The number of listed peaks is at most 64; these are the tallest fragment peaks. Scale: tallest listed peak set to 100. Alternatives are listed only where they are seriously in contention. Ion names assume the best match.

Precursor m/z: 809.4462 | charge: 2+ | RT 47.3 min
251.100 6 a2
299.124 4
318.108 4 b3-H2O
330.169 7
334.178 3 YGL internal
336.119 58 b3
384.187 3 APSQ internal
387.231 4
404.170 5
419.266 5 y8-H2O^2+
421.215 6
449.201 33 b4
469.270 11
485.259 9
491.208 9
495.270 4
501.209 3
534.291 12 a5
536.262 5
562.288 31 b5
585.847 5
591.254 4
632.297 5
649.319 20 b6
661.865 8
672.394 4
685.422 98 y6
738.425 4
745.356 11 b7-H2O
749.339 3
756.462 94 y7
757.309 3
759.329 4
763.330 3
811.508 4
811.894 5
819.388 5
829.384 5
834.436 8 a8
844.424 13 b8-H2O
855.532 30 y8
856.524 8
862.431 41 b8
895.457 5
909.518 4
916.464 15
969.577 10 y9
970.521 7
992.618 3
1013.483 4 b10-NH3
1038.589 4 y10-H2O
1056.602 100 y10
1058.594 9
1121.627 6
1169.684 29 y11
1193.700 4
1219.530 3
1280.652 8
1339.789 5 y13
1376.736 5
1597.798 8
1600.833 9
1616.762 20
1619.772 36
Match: DYGLLSNVAPSQIIK - 99%
Molecular formula: C73H120N18O23
Monoisotopic mass: 1616.8774 Da
Bonds covered: 8 of 14
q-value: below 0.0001
Measured neutral mass: 1616.878 Da
Residues the ladder does not order: D1-Y2, P10-K15

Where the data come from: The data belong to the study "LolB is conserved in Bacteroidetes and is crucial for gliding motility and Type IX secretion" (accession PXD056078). Sampled organism(s): Flavobacterium johnsoniae. Membranes pelleted by ultracentrifugation, inner membrane solubilized with N-lauroylsarcosine; FASP trypsin digestion; nanoElute2 60 min gradient, C18 25 cm column; timsTOF Pro PASEF; PEAKS label-free quantification. Protein cleavage by trypsin. Tandem mass spectra were obtained on timsTOF Pro.